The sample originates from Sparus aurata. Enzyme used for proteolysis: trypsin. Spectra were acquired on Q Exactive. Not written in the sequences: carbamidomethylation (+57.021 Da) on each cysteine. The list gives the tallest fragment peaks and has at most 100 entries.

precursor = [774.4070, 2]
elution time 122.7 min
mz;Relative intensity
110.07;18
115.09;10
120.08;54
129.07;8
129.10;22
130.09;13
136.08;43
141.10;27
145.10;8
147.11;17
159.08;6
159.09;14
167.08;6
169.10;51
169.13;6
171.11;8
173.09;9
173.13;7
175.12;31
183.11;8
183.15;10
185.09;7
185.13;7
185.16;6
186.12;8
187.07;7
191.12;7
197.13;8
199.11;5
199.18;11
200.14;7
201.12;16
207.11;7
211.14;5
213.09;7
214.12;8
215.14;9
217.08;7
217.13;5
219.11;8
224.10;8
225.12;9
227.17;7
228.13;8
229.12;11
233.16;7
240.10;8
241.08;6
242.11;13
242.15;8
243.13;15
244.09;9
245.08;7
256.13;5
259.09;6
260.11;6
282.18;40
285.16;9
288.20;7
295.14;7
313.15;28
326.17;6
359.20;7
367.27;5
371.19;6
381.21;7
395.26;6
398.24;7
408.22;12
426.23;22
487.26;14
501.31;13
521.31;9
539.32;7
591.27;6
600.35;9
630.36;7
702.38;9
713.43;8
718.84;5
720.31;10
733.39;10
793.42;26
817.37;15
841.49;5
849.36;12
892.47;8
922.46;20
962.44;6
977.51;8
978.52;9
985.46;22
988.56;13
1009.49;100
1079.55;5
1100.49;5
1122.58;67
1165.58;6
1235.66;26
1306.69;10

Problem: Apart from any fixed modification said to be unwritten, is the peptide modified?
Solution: None to report.

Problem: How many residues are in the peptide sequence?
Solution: Residues: 14.

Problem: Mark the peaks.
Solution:
- 175.12: y1
- 288.20: y2
- 501.31: y4
- 630.36: y5
- 793.42: y6
- 922.46: y7
- 1009.49: y8
- 1122.58: y9
- 1235.66: y10
- 1306.69: y11
- 702.38: y12++
- 242.11: b3
- 313.15: b4
- 426.23: b5
- 539.32: b6
- 224.10: b3-H2O
- 295.14: b4-H2O
- 408.22: b5-H2O
- 521.31: b6-H2O
- 214.12: a3
- 285.16: a4
- 398.24: a5
- 256.13: int(SPA)
- 282.18: int(PAL)
- 395.26: int(PALL)
- 136.08: Imm-Y

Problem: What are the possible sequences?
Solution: GSPALLSEYENVLR (confidence 99%)

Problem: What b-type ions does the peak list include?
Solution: b3, b4, b5 and b6.